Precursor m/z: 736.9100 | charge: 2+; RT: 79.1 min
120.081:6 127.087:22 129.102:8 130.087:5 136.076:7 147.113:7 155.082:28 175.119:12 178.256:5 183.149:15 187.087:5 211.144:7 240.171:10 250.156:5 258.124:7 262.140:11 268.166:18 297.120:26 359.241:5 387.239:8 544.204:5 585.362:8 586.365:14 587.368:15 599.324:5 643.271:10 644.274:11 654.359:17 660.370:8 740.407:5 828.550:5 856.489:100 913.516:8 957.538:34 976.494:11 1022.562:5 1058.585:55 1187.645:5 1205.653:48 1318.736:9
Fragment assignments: 175.119: y1 +R, 359.241: y3 +LA, 660.370: y6 +TAE, 856.489: y8 +PV, 957.538: y9 +T, 1058.585: y10 +T, 1205.653: y11 +F, 1318.736: y12 +I, 155.082: b2 +GP, 268.166: b3 +I, 1187.645: y11-H2O, 250.156: b3-H2O, 599.324: b6-H2O, 127.087: a2, 240.171: a3, 183.149: internal PI-CO, 211.144: internal PI, 120.081: imm(F)
Candidate: GPIFTTPVTAELAR
Conf.: 0.99
Next best: -
Modified residues: none; Chemical formula: C67H109N17O20; Calculated mass: 1471.8035 Da; Share of listed intensity explained: 66%; Cleavages seen: 8 of 13; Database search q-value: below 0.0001; From protein: RNA-metabolising metallo-beta-lactamase (Moth_1187, Q2RJ88); Location: 81-94; Precursor neutral mass: 1471.805 Da

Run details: Taxon: Moorella thermoacetica ATCC 39073. Sample conditions: strain: ATCC 39073. Protease for the digest: trypsin. Instrument: Orbitrap Fusion Lumos (fragmentation by HCD).